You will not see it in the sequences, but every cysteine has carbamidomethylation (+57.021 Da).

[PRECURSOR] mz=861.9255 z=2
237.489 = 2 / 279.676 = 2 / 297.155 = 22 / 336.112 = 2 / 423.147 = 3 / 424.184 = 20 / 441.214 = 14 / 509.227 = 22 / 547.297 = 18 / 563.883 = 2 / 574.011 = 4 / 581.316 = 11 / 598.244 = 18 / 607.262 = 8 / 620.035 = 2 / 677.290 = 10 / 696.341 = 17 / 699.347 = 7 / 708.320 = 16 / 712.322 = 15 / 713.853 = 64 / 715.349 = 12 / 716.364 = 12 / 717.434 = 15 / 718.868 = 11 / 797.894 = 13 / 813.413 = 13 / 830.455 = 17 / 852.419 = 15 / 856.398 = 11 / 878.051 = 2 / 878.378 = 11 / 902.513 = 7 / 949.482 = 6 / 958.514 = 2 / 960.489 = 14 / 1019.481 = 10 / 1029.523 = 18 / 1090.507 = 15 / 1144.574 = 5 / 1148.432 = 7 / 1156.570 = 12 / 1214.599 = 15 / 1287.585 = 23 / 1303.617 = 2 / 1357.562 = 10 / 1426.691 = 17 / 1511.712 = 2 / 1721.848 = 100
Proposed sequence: AGPAPDANAELQANIDR
Certainty: probable
Modified residues: none
Chemical formula: C71H115N23O27
Monoisotopic mass: 1721.8333 Da
Mass error: +1.8 ppm
Matched intensity: 33%
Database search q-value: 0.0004
Explained peaks:
- b4, 297.155
- b6, 509.227
- int(PDANAE), 598.244
- b8-NH3, 677.290
- y6-NH3, 699.347
- y13++, 713.853
- y6, 716.364
- y15++, 797.894
- y8, 958.514
- y9, 1029.523
- y11, 1214.599
- b14-NH3, 1303.617
- y13, 1426.691

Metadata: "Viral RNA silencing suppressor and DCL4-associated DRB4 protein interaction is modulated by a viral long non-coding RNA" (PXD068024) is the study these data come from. Organism(s): Nicotiana benthamiana. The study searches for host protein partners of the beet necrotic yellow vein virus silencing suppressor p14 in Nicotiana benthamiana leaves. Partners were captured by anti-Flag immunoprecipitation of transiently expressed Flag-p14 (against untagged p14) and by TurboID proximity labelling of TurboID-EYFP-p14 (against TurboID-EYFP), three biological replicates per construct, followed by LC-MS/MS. Conditions of this sample: material: leaf; treatment: TurboID-EYFP-p14 (bait); extract: streptavidin enrichment of biotinylated proteins; dose: 200 µM biotin; time: 40 h post-infiltration plus 6 h biotin; method: timsTOF Pro 2, DDA. Peptides were produced with trypsin as the protease.